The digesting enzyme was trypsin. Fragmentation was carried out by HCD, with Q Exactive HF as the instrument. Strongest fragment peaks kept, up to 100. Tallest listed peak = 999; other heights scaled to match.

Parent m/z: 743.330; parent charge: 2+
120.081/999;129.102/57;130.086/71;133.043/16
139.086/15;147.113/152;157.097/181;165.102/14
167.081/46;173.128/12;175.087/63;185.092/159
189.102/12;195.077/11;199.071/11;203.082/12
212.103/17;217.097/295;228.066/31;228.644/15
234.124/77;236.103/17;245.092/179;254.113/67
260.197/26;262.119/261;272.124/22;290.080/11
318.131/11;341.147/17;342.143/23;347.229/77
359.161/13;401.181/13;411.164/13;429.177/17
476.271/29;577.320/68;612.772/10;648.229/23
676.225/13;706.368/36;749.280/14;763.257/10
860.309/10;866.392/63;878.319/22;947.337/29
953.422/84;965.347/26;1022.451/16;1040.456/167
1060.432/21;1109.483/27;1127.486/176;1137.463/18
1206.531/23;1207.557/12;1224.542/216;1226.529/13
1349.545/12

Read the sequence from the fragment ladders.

The uncharged mass of the precursor at m/z 743.330 (2+) is 1484.645 Da.

Here is the y series, read from the C-terminus and starting from water plus a proton (19.018):
y1 147.113: +128.095 = K
y2 260.197: +113.084 = L/I
y3 347.229: +87.032 = S
y4 476.271: +129.042 = E
y5 577.320: +101.049 = T
y6 706.368: +129.048 = E
y7 866.392: +160.024 = C(+57.02)
y8 953.422: +87.030 = S
y9 1040.456: +87.034 = S
y10 1127.486: +87.030 = S
y11 1224.542: +97.056 = P
From: last y ion; to: whole peptide (MH+); difference: 261.11 = a gap that fits F + N (order open)

These steps get as far as <261.11>PSSSC[Carbamidomethyl]ETESLK, leaving the gaps open. L is written for L/I.

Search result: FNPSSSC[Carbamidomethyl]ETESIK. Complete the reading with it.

The gap of 261.11 is FN, calculated 261.111.
The whole peptide comes to 1484.645 Da, against 1484.645 measured.

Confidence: 0.99
Assignments: 147.113 [y1 +K]; 260.197 [y2 +I]; 347.229 [y3 +S]; 476.271 [y4 +E]; 577.320 [y5 +T]; 706.368 [y6 +E]; 866.392 [y7 +C[Carbamidomethyl]]; 953.422 [y8 +S]; 1040.456 [y9 +S]; 1127.486 [y10 +S]; 1224.542 [y11 +P]; 612.772 [y11^2]; 262.119 [b2 +FN]; 129.102 [y1-18]; 130.086 [y1-17]; 1022.451 [y9-18]; 1109.483 [y10-18]; 1206.531 [y11-18]; 245.092 [b2-17]; 342.143 [b3-17]; 429.177 [b4-17]; 234.124 [a2]; 157.097 [internal-PS-28]; 167.081 [internal-PS-18]; 185.092 [internal-PS]; 212.103 [internal-NP]; 254.113 [internal-PSS-18]; 272.124 [internal-PSS]; 290.080 [internal-C[Carbamidomethyl]E]; 318.131 [internal-TES]; 648.229 [internal-PSSSC[Carbamidomethyl]E]; 120.081 [immonium F]; 133.043 [immonium C(cam)]